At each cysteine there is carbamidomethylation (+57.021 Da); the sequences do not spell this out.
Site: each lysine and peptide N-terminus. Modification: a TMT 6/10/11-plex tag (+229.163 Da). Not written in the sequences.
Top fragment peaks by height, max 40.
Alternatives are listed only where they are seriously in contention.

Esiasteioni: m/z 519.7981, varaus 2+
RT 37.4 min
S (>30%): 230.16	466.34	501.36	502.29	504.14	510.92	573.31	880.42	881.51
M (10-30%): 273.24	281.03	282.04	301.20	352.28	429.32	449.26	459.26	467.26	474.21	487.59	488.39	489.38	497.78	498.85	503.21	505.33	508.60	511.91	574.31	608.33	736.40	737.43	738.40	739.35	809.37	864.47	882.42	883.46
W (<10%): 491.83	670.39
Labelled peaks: 466.34 y4+, 738.40 y7+, 301.20 b1+, 459.26 b3+, 573.31 b4+, 670.39 b5+, 864.47 b7+, 352.28 y3-NH3+, 449.26 y4-NH3+, 273.24 a1+, 510.92 precursor-H2O++, 467.26 y4+ isotope, 574.31 b4+ isotope
Assignment: ATGNPPPR, probability 0.95
Formula: C42[13C]4H76N13[15N]O13 | Error: -0.4 ppm | Intensity explained: 34% | Backbone bonds with an ion: 5 of 7 | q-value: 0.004 | Precursor neutral mass: 1037.582 Da | Residues whose order the peaks leave open: T2-G3

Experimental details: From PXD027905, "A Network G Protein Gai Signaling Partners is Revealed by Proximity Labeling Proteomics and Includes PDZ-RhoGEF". Origin (species): Homo sapiens. Enzyme used for proteolysis: trypsin. Fragment spectra were generated by CID and measured on Orbitrap Fusion. Expect fragment mass errors of up to 0.5 m/z.